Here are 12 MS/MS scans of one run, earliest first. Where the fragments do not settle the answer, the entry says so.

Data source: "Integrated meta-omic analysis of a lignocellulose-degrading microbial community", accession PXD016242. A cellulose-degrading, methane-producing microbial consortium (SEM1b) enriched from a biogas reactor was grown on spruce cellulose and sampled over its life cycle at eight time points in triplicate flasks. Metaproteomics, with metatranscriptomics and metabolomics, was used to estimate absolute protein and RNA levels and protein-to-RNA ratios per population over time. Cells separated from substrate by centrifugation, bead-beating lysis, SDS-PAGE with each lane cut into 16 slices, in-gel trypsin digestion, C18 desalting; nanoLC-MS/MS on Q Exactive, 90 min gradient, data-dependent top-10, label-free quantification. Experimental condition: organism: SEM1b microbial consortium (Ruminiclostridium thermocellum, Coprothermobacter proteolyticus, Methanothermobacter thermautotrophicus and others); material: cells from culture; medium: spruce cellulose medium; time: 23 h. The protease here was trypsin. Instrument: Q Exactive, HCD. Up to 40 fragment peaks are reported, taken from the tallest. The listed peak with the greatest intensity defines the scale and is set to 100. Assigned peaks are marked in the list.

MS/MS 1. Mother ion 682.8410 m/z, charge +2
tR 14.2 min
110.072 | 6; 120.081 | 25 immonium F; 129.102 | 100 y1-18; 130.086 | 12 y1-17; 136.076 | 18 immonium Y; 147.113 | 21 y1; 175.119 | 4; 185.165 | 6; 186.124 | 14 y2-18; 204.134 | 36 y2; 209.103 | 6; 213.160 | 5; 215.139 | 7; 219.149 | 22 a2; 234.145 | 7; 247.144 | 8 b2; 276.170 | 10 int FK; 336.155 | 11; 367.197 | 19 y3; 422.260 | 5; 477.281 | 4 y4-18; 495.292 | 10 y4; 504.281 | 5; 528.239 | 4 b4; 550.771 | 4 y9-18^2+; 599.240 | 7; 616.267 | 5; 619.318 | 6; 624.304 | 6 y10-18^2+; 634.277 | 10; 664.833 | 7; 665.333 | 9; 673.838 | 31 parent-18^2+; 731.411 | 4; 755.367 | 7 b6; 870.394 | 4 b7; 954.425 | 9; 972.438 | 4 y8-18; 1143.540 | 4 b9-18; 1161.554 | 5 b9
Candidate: VFKEQVDKYGK, carrying an aluminium ion in place of three protons (+23.958 Da) at an undetermined site
Match confidence: probable, 90%
Also possible: nothing close

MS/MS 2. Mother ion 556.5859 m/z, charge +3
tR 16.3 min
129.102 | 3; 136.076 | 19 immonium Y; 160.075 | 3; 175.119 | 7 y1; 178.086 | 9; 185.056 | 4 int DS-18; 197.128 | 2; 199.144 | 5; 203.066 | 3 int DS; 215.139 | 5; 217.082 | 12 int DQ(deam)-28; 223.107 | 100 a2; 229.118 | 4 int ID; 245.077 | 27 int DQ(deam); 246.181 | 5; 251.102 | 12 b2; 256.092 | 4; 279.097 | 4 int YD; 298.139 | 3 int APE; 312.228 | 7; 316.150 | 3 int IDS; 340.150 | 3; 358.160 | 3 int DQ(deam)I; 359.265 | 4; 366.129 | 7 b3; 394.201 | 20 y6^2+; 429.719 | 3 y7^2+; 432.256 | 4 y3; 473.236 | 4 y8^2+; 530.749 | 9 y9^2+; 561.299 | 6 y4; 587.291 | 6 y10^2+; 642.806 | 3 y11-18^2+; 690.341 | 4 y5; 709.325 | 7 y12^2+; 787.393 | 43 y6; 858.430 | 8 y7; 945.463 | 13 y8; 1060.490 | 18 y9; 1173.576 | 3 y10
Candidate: SYDQ(deam)IDSAPEEKER
Match confidence: secure, 99%
Also possible: nothing close
Error: +2.2 ppm; Order not shown by the fragments: S1-Y2, K12-E13

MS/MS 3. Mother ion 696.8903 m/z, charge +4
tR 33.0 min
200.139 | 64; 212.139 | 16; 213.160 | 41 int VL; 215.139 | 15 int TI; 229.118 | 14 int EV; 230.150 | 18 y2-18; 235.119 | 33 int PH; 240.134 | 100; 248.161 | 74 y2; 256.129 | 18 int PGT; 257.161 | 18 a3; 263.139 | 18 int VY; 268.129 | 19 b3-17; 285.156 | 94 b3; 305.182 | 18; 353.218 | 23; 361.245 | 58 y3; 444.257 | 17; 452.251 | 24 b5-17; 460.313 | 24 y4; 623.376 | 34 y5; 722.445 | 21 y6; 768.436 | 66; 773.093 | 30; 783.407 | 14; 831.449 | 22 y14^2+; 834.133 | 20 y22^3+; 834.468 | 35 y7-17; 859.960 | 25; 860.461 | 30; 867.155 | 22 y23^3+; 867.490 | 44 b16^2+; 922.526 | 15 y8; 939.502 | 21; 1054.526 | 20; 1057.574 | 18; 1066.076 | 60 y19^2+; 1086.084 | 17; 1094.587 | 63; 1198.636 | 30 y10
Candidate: GQVLAK(cam)PGTITPHTKFEAEVYVLTK
Match confidence: outside chance, 25%
Also possible: GQVLAKPGTITPH(cam)TKFEAEVYVLTK (outside chance, 20%); GQVLAKPGTITPHTK(cam)FEAEVYVLTK (outside chance, 20%)
The doubt is over which residue is modified.

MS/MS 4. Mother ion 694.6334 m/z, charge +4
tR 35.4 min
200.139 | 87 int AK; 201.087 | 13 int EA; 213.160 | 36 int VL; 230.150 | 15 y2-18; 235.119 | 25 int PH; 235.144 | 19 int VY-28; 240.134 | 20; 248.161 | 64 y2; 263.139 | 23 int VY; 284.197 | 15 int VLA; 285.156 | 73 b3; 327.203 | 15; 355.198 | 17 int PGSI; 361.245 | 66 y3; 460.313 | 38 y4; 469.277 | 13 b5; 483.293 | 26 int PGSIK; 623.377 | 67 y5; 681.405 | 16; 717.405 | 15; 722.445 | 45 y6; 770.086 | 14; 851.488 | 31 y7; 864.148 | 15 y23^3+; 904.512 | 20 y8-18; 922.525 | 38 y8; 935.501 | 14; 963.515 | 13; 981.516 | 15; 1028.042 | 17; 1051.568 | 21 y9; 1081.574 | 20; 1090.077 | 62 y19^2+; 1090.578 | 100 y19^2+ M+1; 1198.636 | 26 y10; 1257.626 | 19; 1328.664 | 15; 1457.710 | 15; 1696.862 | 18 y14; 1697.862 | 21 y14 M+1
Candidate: GQVLAKPGSIKPHTYFEAQ(deam)VYVLTK
Match confidence: secure, 99%
Also possible: nothing close
Error: +1.4 ppm; Order not shown by the fragments: G1-Q2, L4-A5, P7-K11, P12-Y15, T24-K25

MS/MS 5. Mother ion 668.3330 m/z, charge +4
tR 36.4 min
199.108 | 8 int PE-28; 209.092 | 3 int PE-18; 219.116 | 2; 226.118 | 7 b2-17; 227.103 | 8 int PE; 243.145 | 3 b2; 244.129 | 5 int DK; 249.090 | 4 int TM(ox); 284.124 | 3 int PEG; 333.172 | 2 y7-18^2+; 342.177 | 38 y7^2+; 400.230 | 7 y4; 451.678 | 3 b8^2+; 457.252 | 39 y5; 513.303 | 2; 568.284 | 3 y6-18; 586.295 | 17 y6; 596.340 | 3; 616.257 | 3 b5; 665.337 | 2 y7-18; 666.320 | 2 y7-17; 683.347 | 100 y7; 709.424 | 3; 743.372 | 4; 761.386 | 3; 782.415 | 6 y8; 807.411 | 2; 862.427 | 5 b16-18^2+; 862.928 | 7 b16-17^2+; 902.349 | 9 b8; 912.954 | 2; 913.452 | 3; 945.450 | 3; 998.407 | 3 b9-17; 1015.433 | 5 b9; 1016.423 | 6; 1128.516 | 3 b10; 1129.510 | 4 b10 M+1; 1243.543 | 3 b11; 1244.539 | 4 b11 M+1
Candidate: NKEEN(deam)GNDLIDKIGVTM(ox)VPEGPAGR
Match confidence: favoured, 70%
Also possible: N(deam)KEENGNDLIDKIGVTM(ox)VPEGPAGR (outside chance, 20%)
The doubt is over which residue is modified.

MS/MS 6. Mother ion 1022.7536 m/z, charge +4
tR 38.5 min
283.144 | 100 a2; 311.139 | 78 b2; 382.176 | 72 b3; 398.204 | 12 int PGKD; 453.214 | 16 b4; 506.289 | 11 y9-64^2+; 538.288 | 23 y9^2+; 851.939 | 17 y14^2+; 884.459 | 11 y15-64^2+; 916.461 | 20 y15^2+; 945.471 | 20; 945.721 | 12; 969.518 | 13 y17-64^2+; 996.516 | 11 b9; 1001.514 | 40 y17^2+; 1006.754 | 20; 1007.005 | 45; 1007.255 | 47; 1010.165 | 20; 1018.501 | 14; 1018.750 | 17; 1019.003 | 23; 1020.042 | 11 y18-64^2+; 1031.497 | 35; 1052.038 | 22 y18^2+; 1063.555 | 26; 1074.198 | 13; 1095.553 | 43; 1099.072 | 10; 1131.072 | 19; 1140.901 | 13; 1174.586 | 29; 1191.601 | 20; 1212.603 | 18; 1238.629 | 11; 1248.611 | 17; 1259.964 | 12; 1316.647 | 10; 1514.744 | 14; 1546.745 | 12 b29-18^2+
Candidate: YFAASQSLKPGKDAEMSATTGIEWVQVDVTRPVM(ox)SNR via the M+2 peak
Match confidence: favoured, 80%
Also possible: YFAASQ(deam)SLKPGKDAEMSATTGIEWVQVDVTRPVM(ox)SNR via the M+1 peak (outside chance, 10%)
A deamidated peptide is hard to tell from a heavier isotope of the unmodified one.

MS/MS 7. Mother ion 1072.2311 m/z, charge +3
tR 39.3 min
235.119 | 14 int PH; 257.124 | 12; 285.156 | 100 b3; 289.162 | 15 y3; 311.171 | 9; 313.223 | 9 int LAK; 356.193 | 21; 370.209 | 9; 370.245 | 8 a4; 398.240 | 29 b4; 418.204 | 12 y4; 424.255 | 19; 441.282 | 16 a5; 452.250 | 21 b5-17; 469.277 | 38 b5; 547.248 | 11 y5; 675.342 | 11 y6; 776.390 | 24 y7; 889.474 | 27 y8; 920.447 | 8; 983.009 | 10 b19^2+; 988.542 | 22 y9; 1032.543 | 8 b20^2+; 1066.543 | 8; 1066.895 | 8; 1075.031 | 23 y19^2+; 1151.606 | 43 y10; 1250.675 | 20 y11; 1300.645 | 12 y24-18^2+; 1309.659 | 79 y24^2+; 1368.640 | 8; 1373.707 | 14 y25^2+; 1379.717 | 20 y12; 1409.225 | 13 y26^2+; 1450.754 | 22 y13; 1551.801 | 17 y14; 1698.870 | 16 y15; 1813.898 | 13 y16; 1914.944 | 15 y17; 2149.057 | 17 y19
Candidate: GQVLAKPGTITPHTN(deam)FTAEVYVLTKEEGGR
Match confidence: secure, 98%
Also possible: nothing close
Error: +1.4 ppm; Order not shown by the fragments: G1-V3, P7-T11, P12-H13, G28-R30

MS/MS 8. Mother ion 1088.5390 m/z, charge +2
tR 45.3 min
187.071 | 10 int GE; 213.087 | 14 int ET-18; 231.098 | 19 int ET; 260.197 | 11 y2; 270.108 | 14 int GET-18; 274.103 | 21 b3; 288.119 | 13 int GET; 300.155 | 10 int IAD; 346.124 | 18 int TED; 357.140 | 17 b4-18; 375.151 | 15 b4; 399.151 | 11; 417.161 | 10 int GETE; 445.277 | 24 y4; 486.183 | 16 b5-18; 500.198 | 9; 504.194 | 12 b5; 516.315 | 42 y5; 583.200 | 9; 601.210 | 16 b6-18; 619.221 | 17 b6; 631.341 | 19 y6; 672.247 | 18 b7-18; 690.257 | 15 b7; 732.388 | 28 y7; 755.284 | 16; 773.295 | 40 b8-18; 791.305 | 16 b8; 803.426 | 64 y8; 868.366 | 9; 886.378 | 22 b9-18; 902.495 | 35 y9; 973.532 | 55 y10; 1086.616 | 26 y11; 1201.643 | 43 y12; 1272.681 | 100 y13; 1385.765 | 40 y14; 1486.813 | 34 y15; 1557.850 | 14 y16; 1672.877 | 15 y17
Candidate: SGETEDATIADIAVATN(deam)AGQIK
Match confidence: secure, 99%
Also possible: nothing close
Error: +4.2 ppm; Order not shown by the fragments: S1-E3, G19-Q20, I21-K22

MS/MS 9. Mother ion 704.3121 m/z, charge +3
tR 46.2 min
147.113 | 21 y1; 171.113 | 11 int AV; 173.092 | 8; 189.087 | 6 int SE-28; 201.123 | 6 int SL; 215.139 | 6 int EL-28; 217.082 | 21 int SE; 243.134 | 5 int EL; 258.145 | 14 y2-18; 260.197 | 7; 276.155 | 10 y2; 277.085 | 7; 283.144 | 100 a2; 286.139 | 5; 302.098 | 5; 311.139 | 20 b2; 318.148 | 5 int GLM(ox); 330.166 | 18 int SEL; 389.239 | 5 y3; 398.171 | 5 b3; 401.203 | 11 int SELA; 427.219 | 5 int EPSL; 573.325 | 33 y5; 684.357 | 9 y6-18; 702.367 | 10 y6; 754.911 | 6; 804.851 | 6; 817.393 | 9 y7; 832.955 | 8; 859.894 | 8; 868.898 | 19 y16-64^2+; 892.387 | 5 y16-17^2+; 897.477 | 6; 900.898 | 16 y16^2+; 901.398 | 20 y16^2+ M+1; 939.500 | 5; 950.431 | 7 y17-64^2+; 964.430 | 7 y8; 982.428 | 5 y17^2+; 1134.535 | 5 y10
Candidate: FYSELAVEGLM(ox)DEPSLEK, carrying a calcium ion in place of two protons (+37.947 Da) at an undetermined site
Match confidence: probable, 90%
Also possible: nothing close

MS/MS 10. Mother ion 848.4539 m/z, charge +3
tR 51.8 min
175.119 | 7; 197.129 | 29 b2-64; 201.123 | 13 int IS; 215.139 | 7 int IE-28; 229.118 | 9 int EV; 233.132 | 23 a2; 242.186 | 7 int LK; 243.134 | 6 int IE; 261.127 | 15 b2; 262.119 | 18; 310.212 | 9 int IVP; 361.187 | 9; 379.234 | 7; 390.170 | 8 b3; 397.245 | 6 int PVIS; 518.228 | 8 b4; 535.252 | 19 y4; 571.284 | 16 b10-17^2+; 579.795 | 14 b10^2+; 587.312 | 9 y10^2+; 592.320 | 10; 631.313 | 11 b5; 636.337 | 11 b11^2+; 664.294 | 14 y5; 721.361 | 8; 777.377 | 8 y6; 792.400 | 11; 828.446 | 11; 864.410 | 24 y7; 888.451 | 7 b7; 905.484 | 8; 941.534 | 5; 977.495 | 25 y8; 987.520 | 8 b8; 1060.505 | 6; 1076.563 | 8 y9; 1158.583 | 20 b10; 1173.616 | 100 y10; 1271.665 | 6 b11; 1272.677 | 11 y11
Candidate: M(ox)IEQLKEVGNIVPVISIEGW(ox)EK
Match confidence: favoured, 70%
Also possible: nothing close

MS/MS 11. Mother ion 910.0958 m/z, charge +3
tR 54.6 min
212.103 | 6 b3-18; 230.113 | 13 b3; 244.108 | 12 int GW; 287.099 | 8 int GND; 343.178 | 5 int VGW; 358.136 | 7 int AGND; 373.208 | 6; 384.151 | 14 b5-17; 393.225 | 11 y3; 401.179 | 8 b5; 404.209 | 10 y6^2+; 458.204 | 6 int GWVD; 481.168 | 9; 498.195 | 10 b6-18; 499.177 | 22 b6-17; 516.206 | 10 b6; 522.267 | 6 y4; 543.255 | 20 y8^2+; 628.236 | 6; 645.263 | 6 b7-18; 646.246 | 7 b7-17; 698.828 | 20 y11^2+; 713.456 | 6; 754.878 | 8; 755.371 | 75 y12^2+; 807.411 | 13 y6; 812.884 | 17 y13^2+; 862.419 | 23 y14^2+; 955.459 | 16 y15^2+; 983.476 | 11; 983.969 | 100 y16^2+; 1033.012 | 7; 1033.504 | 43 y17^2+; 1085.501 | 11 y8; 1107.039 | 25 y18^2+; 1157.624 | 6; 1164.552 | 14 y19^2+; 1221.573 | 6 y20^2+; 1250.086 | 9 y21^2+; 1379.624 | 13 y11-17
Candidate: TGAGNDFVGWVDLPVN(deam)YDREEFAR
Match confidence: secure, 98%
Also possible: nothing close
Error: +3.3 ppm; Order not shown by the fragments: T1-A3, P14-N16, Y17-D18, R19-E20, F22-R24

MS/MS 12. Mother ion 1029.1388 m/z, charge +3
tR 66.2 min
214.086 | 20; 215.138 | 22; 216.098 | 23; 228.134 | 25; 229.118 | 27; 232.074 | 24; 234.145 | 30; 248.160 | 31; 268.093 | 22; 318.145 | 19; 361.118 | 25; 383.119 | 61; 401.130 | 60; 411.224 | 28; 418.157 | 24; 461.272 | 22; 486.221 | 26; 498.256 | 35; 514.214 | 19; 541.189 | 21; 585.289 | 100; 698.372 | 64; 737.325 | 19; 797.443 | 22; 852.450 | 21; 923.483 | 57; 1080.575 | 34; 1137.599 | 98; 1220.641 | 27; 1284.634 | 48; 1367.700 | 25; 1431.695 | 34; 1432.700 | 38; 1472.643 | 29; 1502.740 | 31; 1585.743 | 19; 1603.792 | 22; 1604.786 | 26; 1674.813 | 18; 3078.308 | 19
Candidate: none found